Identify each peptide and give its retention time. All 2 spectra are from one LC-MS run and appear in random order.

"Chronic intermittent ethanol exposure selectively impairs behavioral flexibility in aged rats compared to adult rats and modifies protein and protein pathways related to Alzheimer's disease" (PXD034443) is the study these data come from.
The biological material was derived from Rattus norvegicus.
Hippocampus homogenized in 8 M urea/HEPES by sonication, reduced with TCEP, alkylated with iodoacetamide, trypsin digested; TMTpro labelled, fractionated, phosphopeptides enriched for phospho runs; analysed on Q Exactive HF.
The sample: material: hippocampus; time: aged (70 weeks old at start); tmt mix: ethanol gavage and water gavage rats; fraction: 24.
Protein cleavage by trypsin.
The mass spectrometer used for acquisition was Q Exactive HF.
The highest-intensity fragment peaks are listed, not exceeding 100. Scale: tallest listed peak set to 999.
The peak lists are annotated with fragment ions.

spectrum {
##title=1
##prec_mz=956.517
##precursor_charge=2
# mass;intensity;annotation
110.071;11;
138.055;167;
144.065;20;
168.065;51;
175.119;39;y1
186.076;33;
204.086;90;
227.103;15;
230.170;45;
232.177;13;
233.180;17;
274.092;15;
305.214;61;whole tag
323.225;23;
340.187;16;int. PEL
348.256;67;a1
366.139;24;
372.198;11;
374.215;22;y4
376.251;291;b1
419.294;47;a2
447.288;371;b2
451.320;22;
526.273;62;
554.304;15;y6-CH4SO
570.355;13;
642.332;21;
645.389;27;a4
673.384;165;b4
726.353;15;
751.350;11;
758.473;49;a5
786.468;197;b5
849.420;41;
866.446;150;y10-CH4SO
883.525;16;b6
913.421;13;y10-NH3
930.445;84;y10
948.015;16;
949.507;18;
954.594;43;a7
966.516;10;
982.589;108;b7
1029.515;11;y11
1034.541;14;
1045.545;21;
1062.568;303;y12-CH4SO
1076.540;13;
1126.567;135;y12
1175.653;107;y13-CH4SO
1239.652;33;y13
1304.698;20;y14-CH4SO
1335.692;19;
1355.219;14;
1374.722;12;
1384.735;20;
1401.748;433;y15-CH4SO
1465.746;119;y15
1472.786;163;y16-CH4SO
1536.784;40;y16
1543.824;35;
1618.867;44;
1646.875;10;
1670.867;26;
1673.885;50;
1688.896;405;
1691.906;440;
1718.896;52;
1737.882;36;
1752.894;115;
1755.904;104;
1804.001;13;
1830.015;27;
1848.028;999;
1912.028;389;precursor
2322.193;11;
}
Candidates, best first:
1) (tmtpro)-AAPELPVPTGGPM(ox)AGAR | 0.85
2) (tmtpro)-AAPELPVP(ox)TGGPMAGAR | 0.05
3) (tmtpro)-AAPELPVPTGGP(ox)MAGAR | 0.05
Eluted at 61.1 min

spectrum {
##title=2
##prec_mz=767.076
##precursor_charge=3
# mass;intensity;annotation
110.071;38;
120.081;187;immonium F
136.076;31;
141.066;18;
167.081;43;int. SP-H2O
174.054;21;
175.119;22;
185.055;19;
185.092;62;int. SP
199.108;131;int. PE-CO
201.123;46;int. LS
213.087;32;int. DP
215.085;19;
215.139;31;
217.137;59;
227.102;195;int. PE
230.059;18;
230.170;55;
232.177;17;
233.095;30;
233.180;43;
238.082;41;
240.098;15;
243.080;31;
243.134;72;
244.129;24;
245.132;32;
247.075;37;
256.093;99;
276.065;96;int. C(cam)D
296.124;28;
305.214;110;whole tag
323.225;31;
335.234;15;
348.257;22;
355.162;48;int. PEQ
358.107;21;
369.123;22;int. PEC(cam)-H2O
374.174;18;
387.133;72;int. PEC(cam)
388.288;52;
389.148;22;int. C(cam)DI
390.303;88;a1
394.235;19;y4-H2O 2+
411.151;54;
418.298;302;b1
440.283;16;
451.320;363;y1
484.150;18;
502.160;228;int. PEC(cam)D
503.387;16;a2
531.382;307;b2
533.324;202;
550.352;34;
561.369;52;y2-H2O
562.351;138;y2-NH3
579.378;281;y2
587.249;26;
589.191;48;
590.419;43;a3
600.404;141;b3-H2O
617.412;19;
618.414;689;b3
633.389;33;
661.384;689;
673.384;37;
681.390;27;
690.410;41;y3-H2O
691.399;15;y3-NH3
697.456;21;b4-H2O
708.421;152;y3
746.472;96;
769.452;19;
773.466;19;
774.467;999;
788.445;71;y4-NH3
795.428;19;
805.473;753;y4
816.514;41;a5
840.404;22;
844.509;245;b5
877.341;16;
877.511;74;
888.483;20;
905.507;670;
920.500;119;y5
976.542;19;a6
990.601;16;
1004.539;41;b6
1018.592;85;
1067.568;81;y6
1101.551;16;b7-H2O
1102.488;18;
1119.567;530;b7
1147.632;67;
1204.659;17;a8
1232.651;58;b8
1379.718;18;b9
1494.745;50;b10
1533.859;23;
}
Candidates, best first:
1) (tmtpro)-LLSPEC(cam)DIFDPEQK(tmtpro) | 0.99
Eluted at 87.5 min